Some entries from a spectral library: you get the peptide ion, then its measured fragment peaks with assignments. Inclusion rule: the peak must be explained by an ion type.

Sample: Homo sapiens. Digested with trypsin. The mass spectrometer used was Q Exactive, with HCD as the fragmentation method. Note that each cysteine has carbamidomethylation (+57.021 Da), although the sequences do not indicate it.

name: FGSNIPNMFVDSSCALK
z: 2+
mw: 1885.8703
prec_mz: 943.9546
x: [147.116,260.200,325.190,406.173,474.241,491.264,519.266,665.346,780.349,879.433,1026.510,1157.568,1368.648]
h: [16.21,11.58,20.46,14.53,19.10,29.67,20.01,11.64,11.96,13.28,10.81,9.35,100.00]
label: ["y1","y2","internal NIP","b4","y4-NH3","y4","b5","y6","y7","y8","y9","y10","y12"]
Match probability: 99%

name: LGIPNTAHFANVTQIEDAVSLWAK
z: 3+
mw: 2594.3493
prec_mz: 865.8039
x: [212.105,218.152,230.116,284.201,404.235,517.322,521.256,568.803,604.353,668.319,703.423,732.894,774.467,889.491,1000.527,1018.531,1131.617,1136.599,1148.077,1189.635,1235.672,1241.650,1242.662,1259.687,1318.695,1336.709,1360.729,1464.775]
h: [11.37,12.62,23.52,9.31,35.36,11.76,11.37,12.20,54.55,16.71,25.54,12.13,25.34,56.43,11.38,100.00,61.70,15.89,12.12,36.21,18.34,8.94,14.38,26.84,12.51,12.50,26.01,12.70]
label: ["internal PN","y2","internal TQ","b3","y3","y4","internal PNTAH","b11(2+)","y5","internal PNTAHF","y6","b14(2+)","y7","y8","y18(2+)","y9","y10","b11","y21-NH3(2+)","b22(2+)","b12","y23(2+)","y11-NH3","y11","b13-H2O","b13","y12","b14"]
Match probability: 99%